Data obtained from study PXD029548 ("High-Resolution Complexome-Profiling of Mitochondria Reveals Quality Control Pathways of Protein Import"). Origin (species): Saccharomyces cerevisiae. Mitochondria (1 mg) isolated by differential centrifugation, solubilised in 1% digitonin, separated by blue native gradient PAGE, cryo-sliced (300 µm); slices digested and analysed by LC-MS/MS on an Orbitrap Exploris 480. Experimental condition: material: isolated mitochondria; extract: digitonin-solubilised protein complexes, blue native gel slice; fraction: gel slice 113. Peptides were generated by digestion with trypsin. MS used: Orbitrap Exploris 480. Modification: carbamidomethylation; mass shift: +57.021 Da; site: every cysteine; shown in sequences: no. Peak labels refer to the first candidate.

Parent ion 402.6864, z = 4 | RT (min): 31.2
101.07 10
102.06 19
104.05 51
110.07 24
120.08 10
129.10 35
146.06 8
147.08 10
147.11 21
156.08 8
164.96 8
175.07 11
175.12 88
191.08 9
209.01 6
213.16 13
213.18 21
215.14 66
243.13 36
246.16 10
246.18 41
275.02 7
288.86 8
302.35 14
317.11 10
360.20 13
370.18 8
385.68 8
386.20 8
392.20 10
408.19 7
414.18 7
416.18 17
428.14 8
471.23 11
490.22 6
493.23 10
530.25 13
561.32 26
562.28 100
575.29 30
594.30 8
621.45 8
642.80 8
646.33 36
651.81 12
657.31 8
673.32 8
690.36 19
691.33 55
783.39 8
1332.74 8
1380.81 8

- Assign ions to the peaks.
  175.12 is y1, 246.16 is y2, 360.20 is y3, 575.29 is y5, 646.33 is y6, 783.39 is y7, 392.20 is y7²⁺, 530.25 is y9²⁺, 594.30 is y10²⁺, 651.81 is y11²⁺, 471.23 is y4-NH3, 191.08 is a2, 414.18 is internal-FEH, 101.07 is Q immonium, 102.06 is E immonium, 104.05 is M immonium, 110.07 is H immonium, 120.08 is F immonium

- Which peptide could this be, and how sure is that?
  MSSDKFEHASQNAR (0.99)

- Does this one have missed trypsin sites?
  The missed-cleavage count is 1, with no cut after K5.

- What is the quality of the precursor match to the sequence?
  The calculated value is m/z 402.6862, and the resulting error is +0.4 ppm.

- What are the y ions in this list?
  y1, y2, y3, y5, y6, y7, y9, y10 and y11.